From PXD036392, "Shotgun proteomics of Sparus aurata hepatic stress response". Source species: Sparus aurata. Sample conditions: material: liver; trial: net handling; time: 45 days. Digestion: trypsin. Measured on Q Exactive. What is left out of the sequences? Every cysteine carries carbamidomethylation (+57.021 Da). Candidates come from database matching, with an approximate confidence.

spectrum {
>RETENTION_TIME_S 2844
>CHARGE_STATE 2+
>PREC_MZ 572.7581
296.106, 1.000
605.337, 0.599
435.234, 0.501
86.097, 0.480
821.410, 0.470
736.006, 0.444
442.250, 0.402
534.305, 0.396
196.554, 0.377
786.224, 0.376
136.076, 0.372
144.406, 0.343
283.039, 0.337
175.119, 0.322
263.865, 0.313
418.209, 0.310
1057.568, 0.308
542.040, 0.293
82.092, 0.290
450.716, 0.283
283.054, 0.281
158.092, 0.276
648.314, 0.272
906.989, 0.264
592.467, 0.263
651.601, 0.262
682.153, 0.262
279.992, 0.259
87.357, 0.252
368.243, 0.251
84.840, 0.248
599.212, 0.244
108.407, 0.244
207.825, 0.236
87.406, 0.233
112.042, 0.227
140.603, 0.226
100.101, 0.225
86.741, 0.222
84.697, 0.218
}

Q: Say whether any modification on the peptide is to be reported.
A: No, nothing to report.

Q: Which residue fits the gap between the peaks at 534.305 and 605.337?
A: The difference is 71.032, which corresponds to alanine (A), residue mass 71.037.

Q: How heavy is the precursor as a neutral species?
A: From (m/z − 1.00728) × 2 we get 1143.502 Da.

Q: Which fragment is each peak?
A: imm(Y) at 136.076; y1-17 at 158.092; y1 at 175.119; a2 at 296.106; y3-17 at 418.209; y3 at 435.234; y4 at 534.305; y5 at 605.337; y7 at 821.410

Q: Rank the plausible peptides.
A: CYTDAVPYR - confident, 99%

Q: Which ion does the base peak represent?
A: m/z 296.106 is assigned as a2, that is, the first 2 residues (CY), charge 1+, minus CO.

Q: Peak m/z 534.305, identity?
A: m/z 534.305 is assigned as y4, that is, the last 4 residues (VPYR), charge 1+.